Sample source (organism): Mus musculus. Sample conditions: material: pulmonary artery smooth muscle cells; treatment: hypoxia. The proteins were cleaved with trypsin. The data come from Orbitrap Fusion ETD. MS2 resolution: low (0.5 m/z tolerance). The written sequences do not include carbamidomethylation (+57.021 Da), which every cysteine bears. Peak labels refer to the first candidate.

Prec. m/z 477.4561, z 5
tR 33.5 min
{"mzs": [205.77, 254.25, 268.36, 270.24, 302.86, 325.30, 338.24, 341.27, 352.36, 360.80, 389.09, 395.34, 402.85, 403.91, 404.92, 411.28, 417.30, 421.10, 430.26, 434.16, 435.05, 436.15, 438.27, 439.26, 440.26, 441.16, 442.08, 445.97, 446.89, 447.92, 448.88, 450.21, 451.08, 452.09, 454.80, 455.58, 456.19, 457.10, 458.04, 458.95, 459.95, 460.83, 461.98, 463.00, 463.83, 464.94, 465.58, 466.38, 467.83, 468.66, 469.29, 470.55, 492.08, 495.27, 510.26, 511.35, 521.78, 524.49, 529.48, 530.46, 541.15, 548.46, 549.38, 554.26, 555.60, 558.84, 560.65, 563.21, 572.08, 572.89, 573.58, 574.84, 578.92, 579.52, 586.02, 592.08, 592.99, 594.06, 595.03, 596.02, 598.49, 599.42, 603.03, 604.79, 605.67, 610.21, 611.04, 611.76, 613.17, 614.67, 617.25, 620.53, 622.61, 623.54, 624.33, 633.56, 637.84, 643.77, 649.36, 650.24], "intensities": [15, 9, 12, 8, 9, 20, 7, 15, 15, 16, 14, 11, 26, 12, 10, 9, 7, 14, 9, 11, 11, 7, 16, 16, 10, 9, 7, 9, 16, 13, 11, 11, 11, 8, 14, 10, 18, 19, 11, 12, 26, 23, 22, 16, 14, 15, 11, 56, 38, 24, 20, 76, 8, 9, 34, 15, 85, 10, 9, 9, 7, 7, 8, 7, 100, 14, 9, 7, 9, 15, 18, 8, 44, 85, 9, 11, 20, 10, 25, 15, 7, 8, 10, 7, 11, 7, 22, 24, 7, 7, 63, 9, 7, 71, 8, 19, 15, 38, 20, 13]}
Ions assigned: 270.24 [b2]; 341.27 [b3]; 438.27 [b4]; 467.83 [b9^2]; 521.78 [y13^3]; 555.60 [y14^3]; 617.25 [y16^3]; 649.36 [b6]
Putative peptide: LRAPPNATLEHFYQTSGKQPK, probability 85%
Formula: C107H167N31O31; Matched intensity: 19%; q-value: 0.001; Protein: Ceramide synthase 2 (Cers2, Q924Z4); Position in protein: 76-96; Order taken from the database: L1-R2, E10-K21